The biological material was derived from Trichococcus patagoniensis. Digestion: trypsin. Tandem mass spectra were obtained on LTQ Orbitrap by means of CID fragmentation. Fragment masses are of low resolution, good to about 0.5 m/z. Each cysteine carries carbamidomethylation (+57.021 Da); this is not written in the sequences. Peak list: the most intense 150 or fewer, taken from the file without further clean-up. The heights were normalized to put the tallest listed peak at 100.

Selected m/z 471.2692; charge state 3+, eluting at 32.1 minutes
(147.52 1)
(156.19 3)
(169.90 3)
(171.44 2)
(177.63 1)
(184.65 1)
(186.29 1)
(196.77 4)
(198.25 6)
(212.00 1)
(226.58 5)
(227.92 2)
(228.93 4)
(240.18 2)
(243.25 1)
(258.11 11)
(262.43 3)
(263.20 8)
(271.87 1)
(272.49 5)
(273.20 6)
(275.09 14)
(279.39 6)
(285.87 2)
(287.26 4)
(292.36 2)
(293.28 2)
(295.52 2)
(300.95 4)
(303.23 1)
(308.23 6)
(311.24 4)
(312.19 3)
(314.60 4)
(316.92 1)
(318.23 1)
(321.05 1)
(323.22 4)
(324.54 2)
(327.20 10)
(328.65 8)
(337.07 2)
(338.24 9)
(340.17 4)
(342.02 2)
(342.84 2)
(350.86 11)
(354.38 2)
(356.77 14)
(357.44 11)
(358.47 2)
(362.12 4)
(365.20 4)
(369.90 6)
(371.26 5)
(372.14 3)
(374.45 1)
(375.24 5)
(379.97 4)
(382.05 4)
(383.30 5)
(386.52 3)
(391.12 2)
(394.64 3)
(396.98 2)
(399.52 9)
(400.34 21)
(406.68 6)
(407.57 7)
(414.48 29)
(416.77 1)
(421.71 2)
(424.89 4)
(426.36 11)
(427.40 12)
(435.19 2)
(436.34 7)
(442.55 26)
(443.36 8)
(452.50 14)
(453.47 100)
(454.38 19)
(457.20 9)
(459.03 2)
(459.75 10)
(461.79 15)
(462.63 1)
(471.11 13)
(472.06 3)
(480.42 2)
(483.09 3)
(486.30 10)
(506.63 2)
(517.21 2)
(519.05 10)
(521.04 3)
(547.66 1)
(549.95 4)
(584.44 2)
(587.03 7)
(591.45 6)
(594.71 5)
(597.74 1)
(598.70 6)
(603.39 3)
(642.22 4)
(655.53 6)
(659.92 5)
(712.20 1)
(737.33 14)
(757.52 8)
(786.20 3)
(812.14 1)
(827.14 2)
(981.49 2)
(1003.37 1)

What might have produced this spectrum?
NKDLLAGPDILSR
Probability correct: 95%
Other contenders: nothing close

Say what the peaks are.
375.24 is y3, 603.39 is y5, 350.86 is y6^2, 757.52 is y7, 584.44 is b5, 655.53 is b6, 328.65 is b6^2, 356.77 is b7^2, 340.17 is b3-H2O, 453.47 is b4-H2O or b9-H2O^2, 519.05 is y10-H2O^2 or b10^2